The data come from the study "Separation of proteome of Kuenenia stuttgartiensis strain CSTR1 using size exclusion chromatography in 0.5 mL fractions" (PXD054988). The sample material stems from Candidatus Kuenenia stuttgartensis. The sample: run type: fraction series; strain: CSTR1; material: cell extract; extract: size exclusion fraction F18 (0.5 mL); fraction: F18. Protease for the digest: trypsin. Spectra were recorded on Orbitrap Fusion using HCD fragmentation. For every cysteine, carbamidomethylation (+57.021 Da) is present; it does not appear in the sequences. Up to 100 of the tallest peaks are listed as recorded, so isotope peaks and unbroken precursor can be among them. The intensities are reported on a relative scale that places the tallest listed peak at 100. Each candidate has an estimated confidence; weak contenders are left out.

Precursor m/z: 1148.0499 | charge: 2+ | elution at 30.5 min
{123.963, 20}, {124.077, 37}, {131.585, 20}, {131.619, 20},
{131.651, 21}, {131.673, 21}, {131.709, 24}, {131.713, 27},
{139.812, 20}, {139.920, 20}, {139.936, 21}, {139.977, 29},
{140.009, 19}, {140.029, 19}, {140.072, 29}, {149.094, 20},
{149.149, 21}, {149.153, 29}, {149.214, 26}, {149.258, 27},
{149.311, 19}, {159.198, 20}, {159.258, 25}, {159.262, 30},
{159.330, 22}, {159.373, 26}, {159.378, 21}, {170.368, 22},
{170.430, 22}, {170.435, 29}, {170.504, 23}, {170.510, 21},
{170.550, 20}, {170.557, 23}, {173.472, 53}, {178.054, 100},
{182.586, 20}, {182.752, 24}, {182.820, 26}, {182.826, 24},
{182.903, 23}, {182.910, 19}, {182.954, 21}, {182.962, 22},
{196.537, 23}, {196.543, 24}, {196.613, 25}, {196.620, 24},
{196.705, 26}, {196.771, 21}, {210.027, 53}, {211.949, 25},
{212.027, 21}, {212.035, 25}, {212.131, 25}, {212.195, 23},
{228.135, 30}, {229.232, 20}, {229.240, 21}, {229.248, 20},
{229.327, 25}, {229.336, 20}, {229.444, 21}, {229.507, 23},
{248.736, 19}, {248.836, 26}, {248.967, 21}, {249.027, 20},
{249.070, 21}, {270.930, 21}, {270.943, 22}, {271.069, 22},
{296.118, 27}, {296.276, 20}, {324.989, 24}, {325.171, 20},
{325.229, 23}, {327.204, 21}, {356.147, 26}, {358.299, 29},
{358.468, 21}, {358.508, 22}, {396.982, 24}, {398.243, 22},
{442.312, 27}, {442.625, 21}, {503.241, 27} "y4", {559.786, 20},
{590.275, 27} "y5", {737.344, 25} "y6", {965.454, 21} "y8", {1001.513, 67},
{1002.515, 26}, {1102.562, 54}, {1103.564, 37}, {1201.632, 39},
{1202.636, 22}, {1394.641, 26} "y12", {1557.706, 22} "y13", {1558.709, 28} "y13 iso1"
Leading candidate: VVAPEEIYSQDVDIFSPCAR (0.90)
Modifications: only the fixed ones
Calculated monoisotopic mass: 2294.0889 Da
Error: -1.6 ppm
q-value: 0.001
Protein match: Leucine dehydrogenase (leuDH, Q1PXL6)
Location: 216-235
Precursor neutral mass: 2294.085 Da